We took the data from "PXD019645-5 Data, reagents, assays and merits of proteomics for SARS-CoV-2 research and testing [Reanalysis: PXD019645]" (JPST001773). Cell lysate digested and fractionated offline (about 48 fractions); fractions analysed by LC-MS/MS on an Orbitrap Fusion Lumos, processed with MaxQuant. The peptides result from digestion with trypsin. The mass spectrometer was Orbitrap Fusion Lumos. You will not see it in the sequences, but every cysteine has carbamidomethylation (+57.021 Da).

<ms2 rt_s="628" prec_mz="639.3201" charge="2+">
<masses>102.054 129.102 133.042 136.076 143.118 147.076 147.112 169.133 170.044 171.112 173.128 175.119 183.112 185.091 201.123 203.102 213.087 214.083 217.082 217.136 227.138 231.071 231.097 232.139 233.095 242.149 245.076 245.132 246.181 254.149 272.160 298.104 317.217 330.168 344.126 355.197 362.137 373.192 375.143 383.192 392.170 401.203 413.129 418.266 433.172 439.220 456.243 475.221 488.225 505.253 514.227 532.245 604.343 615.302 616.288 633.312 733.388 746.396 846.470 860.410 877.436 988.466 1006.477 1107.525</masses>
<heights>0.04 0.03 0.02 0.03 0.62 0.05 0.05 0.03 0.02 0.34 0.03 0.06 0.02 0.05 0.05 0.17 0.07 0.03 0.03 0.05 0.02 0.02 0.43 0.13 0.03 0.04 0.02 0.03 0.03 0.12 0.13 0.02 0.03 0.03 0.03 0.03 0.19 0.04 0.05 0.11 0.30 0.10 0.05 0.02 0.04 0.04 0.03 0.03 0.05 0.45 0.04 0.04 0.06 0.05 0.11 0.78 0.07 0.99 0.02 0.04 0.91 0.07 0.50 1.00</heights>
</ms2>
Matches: {"AVTEMLQLCGR": "99%"}
PTMs: only the fixed ones
Mass error: -0.9 ppm
Intensity explained: 90%
Residues whose order the peaks leave open: A1-V2
Matched peaks:
175.119  y1
232.139  y2
392.170  y3
505.253  y4
633.312  y5
746.396  y6
877.436  y7
439.220  y7++
1006.477  y8
1107.525  y9
171.112  b2
272.160  b3
401.203  b4
532.245  b5
375.143  y3-NH3
488.225  y4-NH3
616.288  y5-NH3
860.410  y7-NH3
988.466  y8-H2O
254.149  b3-H2O
383.192  b4-H2O
514.227  b5-H2O
143.118  a2
173.128  internal VT-CO
183.112  internal VT-H2O
201.123  internal VT
203.102  internal TE-CO
213.087  internal TE-H2O
217.136  internal ML-CO
231.097  internal TE
242.149  internal LQ
245.132  internal ML
330.168  internal VTE
344.126  internal TEM-H2O
362.137  internal TEM
373.192  internal MLQ
475.221  internal TEML
102.054  E immonium
133.042  C(cam) immonium